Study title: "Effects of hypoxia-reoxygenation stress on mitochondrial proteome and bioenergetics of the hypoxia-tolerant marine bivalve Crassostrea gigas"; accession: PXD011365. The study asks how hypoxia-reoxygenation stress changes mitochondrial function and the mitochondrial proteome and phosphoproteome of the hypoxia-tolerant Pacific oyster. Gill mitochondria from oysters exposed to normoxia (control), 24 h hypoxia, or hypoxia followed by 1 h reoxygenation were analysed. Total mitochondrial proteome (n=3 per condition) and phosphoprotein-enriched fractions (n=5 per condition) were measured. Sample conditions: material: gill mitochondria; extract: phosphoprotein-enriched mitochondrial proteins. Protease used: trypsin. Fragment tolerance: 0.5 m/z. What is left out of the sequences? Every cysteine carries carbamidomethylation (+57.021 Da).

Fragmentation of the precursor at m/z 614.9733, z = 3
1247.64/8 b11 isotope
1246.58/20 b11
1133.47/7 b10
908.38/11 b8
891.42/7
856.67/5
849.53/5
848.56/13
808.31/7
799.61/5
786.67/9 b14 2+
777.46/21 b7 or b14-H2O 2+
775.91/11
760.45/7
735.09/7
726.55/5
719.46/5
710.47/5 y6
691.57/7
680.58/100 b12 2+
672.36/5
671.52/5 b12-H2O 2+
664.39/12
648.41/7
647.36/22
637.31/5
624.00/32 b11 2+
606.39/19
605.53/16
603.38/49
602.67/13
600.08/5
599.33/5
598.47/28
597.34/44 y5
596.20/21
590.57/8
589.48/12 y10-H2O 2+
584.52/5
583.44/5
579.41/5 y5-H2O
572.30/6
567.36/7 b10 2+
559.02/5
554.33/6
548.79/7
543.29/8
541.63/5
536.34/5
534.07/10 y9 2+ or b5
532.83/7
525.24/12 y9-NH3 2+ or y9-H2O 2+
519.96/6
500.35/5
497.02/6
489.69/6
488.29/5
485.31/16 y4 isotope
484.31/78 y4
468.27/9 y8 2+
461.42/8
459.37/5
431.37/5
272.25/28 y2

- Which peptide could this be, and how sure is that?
  GLSFENEMPQLIPDPR, probability 99%

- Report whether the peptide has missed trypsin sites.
  It has none.

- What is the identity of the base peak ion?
  m/z 680.58 is due to b12 2+, that is, the first 12 residues (GLSFENEMPQLI), charge 2+.

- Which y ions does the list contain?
  y2, y4, y5, y6 and y8.

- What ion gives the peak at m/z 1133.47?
  The signal at m/z 1133.47 is annotated b10: the first 10 residues (GLSFENEMPQ), charge 1+.